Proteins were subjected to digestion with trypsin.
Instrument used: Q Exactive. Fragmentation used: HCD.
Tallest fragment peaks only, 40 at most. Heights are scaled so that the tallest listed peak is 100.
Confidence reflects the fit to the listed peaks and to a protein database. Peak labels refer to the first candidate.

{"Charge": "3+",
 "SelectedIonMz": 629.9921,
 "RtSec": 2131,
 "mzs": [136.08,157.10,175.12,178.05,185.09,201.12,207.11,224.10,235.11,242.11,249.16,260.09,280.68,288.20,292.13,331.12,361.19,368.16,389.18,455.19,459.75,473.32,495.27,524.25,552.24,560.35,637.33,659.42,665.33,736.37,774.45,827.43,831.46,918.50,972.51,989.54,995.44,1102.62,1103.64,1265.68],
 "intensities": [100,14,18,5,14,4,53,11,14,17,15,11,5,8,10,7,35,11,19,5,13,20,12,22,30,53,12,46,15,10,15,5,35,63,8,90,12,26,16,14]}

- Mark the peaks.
  175.12 y1 +R, 288.20 y2 +I, 473.32 y4 +GK, 560.35 y5 +S, 280.68 y5^2, 659.42 y6 +V, 774.45 y7 +D, 831.46 y8 +G, 918.50 y9 +S, 459.75 y9^2, 989.54 y10 +A, 495.27 y10^2, 1102.62 y11 +I, 1265.68 y12 +Y, 827.43 y16^2, 235.11 b2 +YA, 972.51 y10-NH3, 207.11 a2, 157.10 PS-CO internal, 185.09 PS internal, 224.10 PSG-H2O internal, 242.11 PSG internal, 260.09 SGD internal, 292.13 SGF internal, 331.12 ASGD internal, 368.16 GFY internal, 389.18 PSGF internal, 455.19 SGFY internal, 552.24 PSGFY internal, 665.33 PSGFYI internal, 136.08 imm. Y

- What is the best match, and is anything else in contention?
  1) YAPSGFYIASGDVSGKIR, probability 99%